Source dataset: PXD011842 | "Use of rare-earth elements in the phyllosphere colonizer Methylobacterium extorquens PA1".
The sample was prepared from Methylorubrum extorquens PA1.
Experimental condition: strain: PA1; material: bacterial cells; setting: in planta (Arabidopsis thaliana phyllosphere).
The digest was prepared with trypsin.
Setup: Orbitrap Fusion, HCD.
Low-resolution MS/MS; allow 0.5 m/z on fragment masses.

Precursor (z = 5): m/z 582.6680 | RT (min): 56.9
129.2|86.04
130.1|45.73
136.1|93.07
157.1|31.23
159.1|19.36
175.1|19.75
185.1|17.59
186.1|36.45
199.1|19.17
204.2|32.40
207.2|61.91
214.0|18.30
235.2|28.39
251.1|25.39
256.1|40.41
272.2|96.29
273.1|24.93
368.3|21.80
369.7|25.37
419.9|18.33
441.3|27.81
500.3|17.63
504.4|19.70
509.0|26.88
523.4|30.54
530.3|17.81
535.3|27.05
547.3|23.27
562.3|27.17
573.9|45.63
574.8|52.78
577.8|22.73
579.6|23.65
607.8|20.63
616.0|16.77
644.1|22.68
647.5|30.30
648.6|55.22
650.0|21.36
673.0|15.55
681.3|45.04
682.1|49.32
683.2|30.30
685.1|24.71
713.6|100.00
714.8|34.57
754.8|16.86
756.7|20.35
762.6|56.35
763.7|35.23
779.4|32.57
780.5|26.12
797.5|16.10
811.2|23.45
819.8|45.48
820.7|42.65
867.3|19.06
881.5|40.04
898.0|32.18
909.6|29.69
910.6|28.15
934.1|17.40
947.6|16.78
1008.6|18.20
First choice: TPHDEWDYAGVNVMM(+15.99)LSEQKDKDGK
Certainty: moderate
Alternative assignments: TPHDEWDYAGVNVM(+15.99)MLSEQKDKDGK (very low)
Same sequence; the site is what is uncertain.
Annotation for the leading candidate:
129.2|86.04 (y1-H2O)
130.1|45.73 (n/a)
136.1|93.07 (Y immonium)
157.1|31.23 (n/a)
159.1|19.36 (W immonium)
175.1|19.75 (n/a)
185.1|17.59 (n/a)
186.1|36.45 (y2-H2O)
199.1|19.17 (b2)
204.2|32.40 (y2)
207.2|61.91 (n/a)
214.0|18.30 (n/a)
235.2|28.39 (n/a)
251.1|25.39 (n/a)
256.1|40.41 (n/a)
272.2|96.29 (n/a)
273.1|24.93 (n/a)
368.3|21.80 (n/a)
369.7|25.37 (n/a)
419.9|18.33 (n/a)
441.3|27.81 (b7++)
500.3|17.63 (n/a)
504.4|19.70 (n/a)
509.0|26.88 (n/a)
523.4|30.54 (n/a)
530.3|17.81 (n/a)
535.3|27.05 (n/a)
547.3|23.27 (n/a)
562.3|27.17 (y5)
573.9|45.63 (n/a)
574.8|52.78 (n/a)
577.8|22.73 (n/a)
579.6|23.65 (n/a)
607.8|20.63 (n/a)
616.0|16.77 (n/a)
644.1|22.68 (n/a)
647.5|30.30 (n/a)
648.6|55.22 (n/a)
650.0|21.36 (n/a)
673.0|15.55 (n/a)
681.3|45.04 (n/a)
682.1|49.32 (n/a)
683.2|30.30 (n/a)
685.1|24.71 (n/a)
713.6|100.00 (y12++)
714.8|34.57 (n/a)
754.8|16.86 (n/a)
756.7|20.35 (n/a)
762.6|56.35 (n/a)
763.7|35.23 (n/a)
779.4|32.57 (n/a)
780.5|26.12 (n/a)
797.5|16.10 (n/a)
811.2|23.45 (n/a)
819.8|45.48 (y14++)
820.7|42.65 (n/a)
867.3|19.06 (n/a)
881.5|40.04 (b7)
898.0|32.18 (y16++)
909.6|29.69 (n/a)
910.6|28.15 (n/a)
934.1|17.40 (n/a)
947.6|16.78 (y8)
1008.6|18.20 (n/a)